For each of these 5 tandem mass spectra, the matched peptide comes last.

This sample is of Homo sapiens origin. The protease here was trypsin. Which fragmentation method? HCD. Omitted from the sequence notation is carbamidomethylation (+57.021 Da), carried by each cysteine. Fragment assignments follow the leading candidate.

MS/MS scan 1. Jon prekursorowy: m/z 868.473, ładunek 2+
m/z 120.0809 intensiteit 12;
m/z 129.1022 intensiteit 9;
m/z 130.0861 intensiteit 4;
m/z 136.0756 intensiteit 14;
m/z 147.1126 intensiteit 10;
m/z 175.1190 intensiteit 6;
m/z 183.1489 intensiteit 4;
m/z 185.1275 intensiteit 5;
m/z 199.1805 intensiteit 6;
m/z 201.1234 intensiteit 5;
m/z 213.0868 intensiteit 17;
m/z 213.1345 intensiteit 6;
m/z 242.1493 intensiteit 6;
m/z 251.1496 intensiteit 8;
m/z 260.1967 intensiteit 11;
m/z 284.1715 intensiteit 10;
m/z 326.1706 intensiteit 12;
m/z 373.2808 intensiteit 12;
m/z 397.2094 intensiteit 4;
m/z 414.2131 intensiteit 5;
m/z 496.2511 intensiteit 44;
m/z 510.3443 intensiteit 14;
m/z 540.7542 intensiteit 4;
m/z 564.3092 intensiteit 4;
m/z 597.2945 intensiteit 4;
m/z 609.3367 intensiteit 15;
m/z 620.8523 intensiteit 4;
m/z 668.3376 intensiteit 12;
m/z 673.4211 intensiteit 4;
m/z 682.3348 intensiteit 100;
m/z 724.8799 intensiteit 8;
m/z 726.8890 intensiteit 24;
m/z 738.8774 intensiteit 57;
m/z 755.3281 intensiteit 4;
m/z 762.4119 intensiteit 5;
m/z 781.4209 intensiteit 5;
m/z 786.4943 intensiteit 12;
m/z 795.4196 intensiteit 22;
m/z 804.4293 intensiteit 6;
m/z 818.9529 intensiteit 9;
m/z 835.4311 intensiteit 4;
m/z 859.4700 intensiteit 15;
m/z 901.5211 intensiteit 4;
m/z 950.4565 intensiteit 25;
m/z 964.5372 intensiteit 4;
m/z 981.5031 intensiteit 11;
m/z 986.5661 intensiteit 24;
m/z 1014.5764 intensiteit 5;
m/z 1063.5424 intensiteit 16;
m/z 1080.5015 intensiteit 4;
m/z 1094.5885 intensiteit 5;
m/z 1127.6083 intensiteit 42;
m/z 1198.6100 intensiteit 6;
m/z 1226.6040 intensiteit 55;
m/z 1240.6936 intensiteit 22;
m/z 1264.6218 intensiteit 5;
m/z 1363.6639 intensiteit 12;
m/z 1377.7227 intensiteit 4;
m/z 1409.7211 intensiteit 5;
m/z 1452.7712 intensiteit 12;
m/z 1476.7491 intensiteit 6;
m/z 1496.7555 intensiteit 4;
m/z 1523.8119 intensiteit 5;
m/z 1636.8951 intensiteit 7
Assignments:
- b12++, 682.33
- b13++, 738.88
- b11, 1226.60
- y9, 1127.61
- b9, 950.46
- y12++, 726.89
- b14++, 795.42
- y10, 1240.69
- int PD, 213.09
- b10, 1063.54
- precursor-H2O++, 859.47
- immonium Y, 136.08
- y4, 510.34
- y3, 373.28
- int PDL, 326.17
- y12, 1452.77
- b12, 1363.66
- y6, 786.49
- y2, 260.20
- y1, 147.11
- y14++, 818.95
- y1-H2O, 129.10
- int HL, 251.15
- y14, 1636.90
- b13, 1476.75
- a11, 1198.61
- y13, 1523.81
- y13++, 762.41
- int LYH, 414.21
- a2, 185.13
- y9++, 564.31
- y7, 901.52
- int LAPD, 397.21
- y10++, 620.85
- b8, 835.43
- y1-NH3, 130.09
Likeliest peptide: (+42.01)-GLAPDLPEDLYHLIK (probable)
PTMs: acetylation on the N-terminus; Cleavages seen: 12 of 14; From protein: Small ribosomal subunit protein uS15 (RPS13, P62277); Location: 79-93

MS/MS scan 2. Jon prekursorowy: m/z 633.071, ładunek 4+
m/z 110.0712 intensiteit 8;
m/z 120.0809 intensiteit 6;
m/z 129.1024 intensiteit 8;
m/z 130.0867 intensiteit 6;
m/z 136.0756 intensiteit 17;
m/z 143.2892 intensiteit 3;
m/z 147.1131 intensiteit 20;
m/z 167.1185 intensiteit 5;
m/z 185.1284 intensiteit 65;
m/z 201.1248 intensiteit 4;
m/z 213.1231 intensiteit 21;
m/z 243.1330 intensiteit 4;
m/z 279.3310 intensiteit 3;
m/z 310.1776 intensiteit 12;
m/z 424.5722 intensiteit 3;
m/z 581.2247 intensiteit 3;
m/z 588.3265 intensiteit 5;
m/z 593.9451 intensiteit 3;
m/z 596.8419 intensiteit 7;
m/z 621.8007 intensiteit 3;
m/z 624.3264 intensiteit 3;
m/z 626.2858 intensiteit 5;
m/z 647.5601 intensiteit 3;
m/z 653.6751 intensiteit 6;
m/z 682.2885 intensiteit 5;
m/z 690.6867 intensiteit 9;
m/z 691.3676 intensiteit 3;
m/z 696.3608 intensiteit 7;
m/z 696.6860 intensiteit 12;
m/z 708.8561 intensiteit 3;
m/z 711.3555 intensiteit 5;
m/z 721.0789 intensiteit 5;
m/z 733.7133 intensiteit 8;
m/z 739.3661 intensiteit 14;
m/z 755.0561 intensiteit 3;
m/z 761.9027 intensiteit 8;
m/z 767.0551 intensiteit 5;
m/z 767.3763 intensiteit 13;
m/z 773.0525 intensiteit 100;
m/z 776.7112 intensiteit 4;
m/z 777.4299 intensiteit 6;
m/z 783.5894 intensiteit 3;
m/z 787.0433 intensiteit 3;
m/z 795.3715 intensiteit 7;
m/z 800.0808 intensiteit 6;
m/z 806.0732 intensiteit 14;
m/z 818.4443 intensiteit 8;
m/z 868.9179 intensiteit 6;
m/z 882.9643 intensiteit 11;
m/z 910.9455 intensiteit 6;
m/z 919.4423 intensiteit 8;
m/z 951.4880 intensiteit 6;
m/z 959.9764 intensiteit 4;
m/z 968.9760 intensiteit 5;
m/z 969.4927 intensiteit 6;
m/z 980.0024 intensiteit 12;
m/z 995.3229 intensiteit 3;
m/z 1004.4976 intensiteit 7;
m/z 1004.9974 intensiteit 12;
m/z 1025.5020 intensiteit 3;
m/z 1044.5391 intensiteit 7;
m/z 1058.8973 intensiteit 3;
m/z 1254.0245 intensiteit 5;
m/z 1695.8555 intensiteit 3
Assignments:
- y20+++, 773.05
- a2, 185.13
- b2, 213.12
- y1, 147.11
- immonium Y, 136.08
- y21+++, 806.07
- y19+++, 739.37
- y17++, 980.00
- y2, 310.18
- y15++, 882.96
- y13++, 761.90
- y1-H2O, 129.10
- y14++, 818.44
- immonium H, 110.07
- y10++, 596.84
- y18+++, 696.36
- y16++, 951.49
- y1-NH3, 130.09
- y17+++, 653.68
- y10-NH3++, 588.33
- int VT, 201.12
- int EL, 243.13
- b18++, 1025.50
Likeliest peptide: (+42.01)-AVTEQGHELSNEERNLLSVAYK (secure)
PTMs: acetylation on the N-terminus; Cleavages seen: 13 of 21; From protein: 14-3-3 protein beta/alpha (YWHAB, P31946); Location: 30-51

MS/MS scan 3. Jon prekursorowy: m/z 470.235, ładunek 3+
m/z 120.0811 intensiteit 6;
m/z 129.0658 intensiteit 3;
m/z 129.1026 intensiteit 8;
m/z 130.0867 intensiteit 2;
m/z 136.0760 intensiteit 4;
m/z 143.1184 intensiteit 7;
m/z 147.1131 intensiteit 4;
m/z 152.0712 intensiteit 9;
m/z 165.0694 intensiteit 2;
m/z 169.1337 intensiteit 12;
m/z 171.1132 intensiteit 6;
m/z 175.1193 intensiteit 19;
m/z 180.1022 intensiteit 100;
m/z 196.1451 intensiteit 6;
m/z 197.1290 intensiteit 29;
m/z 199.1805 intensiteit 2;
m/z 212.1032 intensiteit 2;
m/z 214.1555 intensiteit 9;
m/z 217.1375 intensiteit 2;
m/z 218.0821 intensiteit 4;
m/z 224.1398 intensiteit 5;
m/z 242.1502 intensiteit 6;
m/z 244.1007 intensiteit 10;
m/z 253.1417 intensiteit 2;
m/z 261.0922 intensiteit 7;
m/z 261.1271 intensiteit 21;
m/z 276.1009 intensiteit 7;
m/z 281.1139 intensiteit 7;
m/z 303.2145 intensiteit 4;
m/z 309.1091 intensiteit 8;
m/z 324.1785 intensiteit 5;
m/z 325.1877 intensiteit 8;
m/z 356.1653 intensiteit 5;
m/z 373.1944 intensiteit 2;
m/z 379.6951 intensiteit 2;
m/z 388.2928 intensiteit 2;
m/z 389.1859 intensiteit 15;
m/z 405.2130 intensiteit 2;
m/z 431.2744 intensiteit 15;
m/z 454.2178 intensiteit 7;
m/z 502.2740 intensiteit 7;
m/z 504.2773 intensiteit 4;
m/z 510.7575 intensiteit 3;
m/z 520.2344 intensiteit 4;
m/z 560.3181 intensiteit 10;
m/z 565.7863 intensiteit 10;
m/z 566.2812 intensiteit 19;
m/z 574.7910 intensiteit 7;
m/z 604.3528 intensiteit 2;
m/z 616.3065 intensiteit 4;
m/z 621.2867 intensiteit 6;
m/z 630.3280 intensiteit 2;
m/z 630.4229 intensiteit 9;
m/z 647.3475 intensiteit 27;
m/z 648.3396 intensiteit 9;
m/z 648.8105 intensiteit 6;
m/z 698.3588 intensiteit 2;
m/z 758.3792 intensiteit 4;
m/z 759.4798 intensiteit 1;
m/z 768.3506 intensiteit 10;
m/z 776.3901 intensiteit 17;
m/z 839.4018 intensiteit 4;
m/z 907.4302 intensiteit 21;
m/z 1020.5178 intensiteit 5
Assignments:
- b2-CH4SO, 197.13
- y5, 647.35
- b2, 261.13
- y7, 907.43
- y1, 175.12
- y9-NH3++, 566.28
- y6, 776.39
- y3, 431.27
- b3, 389.19
- y4, 560.32
- y9-H2O++, 565.79
- b3-CH4SO, 325.19
- y7++, 454.22
- b4, 502.27
- y9++, 574.79
- y5++, 324.18
- y8, 1020.52
- y2, 303.21
- y6-H2O, 758.38
- y8++, 510.76
- y6-H2O++, 379.70
- b6-CH4SO, 698.36
- y5-NH3, 630.33
Likeliest peptide: LM(+15.99)QLMESEQKR (secure)
PTMs: oxidation on M2; Cleavages seen: 9 of 10; From protein: Kinectin (KTN1, Q86UP2); Location: 550-560

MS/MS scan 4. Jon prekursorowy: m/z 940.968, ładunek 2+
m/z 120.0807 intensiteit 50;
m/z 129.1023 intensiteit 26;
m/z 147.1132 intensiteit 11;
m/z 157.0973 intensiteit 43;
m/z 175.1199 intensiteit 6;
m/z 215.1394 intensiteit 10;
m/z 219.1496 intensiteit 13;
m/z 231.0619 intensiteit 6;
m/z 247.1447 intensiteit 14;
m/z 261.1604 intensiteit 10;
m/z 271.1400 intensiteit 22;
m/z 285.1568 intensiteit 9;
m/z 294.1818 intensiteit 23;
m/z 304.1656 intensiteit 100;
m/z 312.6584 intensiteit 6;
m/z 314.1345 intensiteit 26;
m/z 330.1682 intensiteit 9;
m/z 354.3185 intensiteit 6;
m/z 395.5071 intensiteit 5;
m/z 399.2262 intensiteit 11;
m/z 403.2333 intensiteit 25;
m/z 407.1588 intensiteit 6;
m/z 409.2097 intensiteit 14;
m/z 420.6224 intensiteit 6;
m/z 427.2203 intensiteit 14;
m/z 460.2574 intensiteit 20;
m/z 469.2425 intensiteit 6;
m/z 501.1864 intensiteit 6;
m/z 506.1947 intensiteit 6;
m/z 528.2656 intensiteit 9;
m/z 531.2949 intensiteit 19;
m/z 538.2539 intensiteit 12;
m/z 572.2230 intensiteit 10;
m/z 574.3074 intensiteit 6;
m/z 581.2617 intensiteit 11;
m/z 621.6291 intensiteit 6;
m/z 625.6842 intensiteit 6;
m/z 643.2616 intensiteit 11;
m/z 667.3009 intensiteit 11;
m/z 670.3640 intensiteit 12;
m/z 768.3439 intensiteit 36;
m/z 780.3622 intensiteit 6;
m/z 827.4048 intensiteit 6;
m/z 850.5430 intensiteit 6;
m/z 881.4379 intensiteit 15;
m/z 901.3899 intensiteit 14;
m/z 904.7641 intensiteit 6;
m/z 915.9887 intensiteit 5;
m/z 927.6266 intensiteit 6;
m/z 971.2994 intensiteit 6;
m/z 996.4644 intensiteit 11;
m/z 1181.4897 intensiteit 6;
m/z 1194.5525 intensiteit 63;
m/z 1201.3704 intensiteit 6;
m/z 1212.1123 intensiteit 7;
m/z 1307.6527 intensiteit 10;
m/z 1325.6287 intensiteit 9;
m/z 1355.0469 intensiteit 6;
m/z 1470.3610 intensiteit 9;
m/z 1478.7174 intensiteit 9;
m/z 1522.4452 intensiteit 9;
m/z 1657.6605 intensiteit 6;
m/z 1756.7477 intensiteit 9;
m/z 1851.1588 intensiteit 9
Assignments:
- b2, 304.17
- y10, 1194.55
- immonium F, 120.08
- b1, 157.10
- y6, 768.34
- a1, 129.10
- int PTD, 314.13
- b3, 403.23
- y2, 294.18
- int VGN, 271.14
- b4, 460.26
- y7, 881.44
- int FV, 247.14
- y3, 409.21
- int LPTD, 427.22
- int FV-CO, 219.15
- y4, 538.25
- b6-NH3, 670.36
- y5, 667.30
- y8, 996.46
- y1, 147.11
- int IT, 215.14
- y11, 1307.65
- y13, 1478.72
- int GNL, 285.16
- int PTDIT, 528.27
- int TDI, 330.17
- b5, 574.31
Likeliest peptide: (+43.01)-LFVGNLPTDITEEDFK (secure)
PTMs: carbamylation on the N-terminus; Cleavages seen: 14 of 15; From protein: Paraspeckle component 1 (PSPC1, Q8WXF1); Location: 84-99

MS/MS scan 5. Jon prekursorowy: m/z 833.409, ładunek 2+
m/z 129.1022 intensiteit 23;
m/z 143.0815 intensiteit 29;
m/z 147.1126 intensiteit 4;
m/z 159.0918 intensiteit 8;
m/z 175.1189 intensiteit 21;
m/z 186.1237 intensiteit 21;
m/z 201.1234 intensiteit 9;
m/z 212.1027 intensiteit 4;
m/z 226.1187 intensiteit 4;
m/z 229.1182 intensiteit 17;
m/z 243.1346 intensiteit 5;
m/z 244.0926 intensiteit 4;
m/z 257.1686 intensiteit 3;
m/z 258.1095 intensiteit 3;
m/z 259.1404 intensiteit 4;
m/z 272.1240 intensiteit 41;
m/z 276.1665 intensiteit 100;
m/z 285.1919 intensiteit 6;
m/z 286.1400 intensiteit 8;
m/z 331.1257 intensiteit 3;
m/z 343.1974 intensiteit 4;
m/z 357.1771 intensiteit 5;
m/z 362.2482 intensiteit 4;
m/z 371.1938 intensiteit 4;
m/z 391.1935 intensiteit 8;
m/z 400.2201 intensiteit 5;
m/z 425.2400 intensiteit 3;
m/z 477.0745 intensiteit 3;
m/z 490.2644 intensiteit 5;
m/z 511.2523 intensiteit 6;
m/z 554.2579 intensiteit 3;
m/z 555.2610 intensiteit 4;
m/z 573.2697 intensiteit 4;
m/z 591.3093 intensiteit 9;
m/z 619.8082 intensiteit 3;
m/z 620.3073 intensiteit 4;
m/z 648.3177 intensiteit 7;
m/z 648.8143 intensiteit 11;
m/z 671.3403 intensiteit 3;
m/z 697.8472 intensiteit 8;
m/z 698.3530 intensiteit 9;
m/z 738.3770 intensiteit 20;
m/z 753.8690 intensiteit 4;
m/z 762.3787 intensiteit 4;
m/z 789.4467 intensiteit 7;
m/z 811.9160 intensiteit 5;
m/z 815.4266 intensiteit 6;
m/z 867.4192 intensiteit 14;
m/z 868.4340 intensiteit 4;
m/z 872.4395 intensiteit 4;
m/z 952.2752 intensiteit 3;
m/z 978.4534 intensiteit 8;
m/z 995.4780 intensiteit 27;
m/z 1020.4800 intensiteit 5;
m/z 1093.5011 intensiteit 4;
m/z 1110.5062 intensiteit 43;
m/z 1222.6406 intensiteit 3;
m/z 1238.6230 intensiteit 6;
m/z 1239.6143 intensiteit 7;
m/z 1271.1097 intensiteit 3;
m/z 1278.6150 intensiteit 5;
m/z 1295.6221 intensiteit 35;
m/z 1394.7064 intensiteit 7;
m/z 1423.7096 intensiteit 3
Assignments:
- y2, 276.17
- y9, 1110.51
- b2, 272.12
- y11, 1295.62
- b1, 143.08
- y8, 995.48
- y1, 175.12
- int GK, 186.12
- y6, 738.38
- int EV, 229.12
- y7, 867.42
- y11++ M+1, 648.81
- int TV, 201.12
- y5, 591.31
- y12++ M+1, 698.35
- y8-NH3, 978.45
- int EVG, 286.14
- y3, 391.19
- y12++, 697.85
- y11++, 648.32
- int VGK, 285.19
- int VGKD, 400.22
- y4, 490.26
- int DQ, 244.09
- y10++ M+1, 620.31
- b3, 371.19
- a3, 343.20
- y2-NH3, 259.14
- y13++, 762.38
- y10++, 619.81
- b6, 671.34
- int QE, 258.11
Likeliest peptide: (+43.01)-VEVGKDQEFTVDTR (secure)
PTMs: carbamylation on the N-terminus; Cleavages seen: 13 of 13; From protein: Filamin-B (FLNB, O75369); Location: 956-969